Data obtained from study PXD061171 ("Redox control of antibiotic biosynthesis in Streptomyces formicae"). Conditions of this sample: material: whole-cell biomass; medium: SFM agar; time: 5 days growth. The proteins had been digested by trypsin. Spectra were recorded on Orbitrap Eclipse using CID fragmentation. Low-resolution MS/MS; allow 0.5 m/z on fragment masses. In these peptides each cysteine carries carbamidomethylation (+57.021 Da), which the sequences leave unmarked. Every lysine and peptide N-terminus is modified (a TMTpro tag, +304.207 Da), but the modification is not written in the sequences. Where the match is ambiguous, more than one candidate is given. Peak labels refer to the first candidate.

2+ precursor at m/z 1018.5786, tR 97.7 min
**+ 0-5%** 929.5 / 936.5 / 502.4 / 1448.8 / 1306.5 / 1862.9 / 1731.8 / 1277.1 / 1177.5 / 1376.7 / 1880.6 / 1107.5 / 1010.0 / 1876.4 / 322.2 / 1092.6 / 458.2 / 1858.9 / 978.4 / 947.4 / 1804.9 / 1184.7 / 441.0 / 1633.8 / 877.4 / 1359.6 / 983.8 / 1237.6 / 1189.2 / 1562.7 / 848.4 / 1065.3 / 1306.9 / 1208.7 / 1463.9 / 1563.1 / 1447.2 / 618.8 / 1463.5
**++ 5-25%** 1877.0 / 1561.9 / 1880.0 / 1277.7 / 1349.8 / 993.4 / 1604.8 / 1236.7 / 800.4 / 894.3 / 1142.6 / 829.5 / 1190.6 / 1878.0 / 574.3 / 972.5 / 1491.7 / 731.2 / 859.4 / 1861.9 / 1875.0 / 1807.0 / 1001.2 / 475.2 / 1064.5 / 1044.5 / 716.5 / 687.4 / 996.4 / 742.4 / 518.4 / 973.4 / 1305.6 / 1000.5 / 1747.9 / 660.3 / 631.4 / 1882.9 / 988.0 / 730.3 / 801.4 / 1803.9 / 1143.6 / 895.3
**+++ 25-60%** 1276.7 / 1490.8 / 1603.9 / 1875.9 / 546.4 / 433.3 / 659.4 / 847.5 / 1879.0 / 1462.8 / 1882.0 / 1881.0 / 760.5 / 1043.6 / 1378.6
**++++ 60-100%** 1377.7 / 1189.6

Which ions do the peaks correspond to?
- 1377.7: y(11)
- 1189.6: y(9)
- 1276.7: y(10)
- 1490.8: y(12)
- 1603.9: y(13)
- 546.4: b(2)
- 433.3: b(1)
- 659.4: b(3)
- 847.5: b(5)
- 1462.8: b(10)
- 760.5: b(4)
- 1378.6: y(11) 13C
- 1561.9: b(11)
- 1349.8: b(9)
- 1604.8: y(13) 13C
- 1236.7: b(8)
- 800.4: y(6)
- 829.5: b(5)-H2O
- 1190.6: y(9) 13C
- 574.3: y(4)
- 1491.7: y(12) 13C
- 1861.9: b(13)
- 475.2: y(3)
- 687.4: y(5)
- 518.4: a(2)
- 1747.9: b(12)
- 660.3: b(3) 13C
- 631.4: a(3)
- 801.4: y(6) 13C
- 929.5: y(7)
- 1862.9: b(13) 13C
- 1092.6: y(8)
- 458.2: y(3)-NH3
- 1359.6: y(11)-H2O
- 1237.6: b(8) 13C
- 848.4: b(5) 13C
- 1208.7: a(8)

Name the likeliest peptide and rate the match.
1. QLLTSPYELIVWNR (0.99)